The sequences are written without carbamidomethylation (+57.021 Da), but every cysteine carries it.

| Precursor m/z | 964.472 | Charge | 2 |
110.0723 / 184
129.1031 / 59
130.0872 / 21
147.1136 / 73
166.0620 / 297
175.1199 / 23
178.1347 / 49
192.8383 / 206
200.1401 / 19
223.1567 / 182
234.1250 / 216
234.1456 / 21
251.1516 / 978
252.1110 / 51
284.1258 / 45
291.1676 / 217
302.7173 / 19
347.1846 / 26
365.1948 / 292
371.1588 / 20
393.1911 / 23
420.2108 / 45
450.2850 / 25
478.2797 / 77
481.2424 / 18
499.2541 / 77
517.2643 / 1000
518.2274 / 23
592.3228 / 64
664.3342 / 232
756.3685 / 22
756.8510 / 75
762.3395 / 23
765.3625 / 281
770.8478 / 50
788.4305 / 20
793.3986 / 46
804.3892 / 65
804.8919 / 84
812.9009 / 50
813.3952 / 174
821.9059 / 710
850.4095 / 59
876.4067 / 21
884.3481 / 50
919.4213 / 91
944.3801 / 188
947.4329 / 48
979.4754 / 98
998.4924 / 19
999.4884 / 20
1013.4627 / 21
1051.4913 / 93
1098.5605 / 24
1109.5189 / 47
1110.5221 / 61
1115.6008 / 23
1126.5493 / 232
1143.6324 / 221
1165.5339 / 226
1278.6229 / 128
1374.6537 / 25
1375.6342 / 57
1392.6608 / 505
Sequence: [+42.0106]-DKLHNLNSNWFPEGSK (prob. 0.99)
Mods: acetylation on the N-terminus | Molecular formula: C86H126N24O27 | Calculated monoisotopic mass: 1926.9224 Da | Matched intensity: 71%
Fragment assignments: 110.0723 immonium H, 129.1031 y1-H2O, 130.0872 y1-NH3, 147.1136 y1, 223.1567 int(LH-CO), 234.1456 y2, 251.1516 int(LH), 252.1110 int(HN), 284.1258 int(PEG), 291.1676 y3, 365.1948 int(LHN), 371.1588 int(PEGS), 420.2108 y4, 478.2797 int(LHNL), 499.2541 y5-H2O, 517.2643 y5, 664.3342 y6, 756.8510 y13-NH3(2+), 765.3625 y13(2+), 812.9009 y14-H2O(2+), 813.3952 y14-NH3(2+), 821.9059 y14(2+), 850.4095 y7, 947.4329 y8-NH3, 1051.4913 y9, 1165.5339 y10, 1278.6229 y11, 1374.6537 y12-H2O, 1375.6342 y12-NH3, 1392.6608 y12

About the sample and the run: The sample derives from Homo sapiens. The sample: material: saliva; clinical group: healthy. Fragmentation by HCD.